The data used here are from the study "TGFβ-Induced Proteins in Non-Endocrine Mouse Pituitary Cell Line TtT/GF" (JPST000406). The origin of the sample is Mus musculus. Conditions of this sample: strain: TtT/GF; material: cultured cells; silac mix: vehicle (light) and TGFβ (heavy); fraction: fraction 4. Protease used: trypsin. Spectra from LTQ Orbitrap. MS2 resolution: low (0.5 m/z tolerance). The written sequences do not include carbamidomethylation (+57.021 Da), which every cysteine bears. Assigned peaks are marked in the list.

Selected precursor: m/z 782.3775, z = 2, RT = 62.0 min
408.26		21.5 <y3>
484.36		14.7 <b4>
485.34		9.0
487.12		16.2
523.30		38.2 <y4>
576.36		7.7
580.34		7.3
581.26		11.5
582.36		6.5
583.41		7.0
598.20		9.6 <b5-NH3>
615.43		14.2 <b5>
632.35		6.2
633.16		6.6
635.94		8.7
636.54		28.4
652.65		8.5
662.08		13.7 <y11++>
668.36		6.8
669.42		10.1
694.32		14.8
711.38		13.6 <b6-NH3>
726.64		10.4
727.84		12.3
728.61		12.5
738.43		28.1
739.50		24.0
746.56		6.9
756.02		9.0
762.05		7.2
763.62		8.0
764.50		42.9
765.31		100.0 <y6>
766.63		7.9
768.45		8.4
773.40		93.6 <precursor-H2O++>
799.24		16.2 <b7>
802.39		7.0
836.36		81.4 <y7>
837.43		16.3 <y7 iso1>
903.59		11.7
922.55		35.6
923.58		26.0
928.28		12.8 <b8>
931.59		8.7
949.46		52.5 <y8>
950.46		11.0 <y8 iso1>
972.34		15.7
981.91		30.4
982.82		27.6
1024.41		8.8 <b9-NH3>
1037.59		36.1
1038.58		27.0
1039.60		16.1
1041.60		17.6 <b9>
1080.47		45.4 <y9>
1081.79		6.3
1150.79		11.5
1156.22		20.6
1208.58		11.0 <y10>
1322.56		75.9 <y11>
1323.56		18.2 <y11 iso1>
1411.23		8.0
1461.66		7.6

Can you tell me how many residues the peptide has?
Length: 13 residues.

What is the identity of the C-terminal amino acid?
Lysine, written K.

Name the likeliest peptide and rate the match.
LQNQMLAELDTCK (0.99)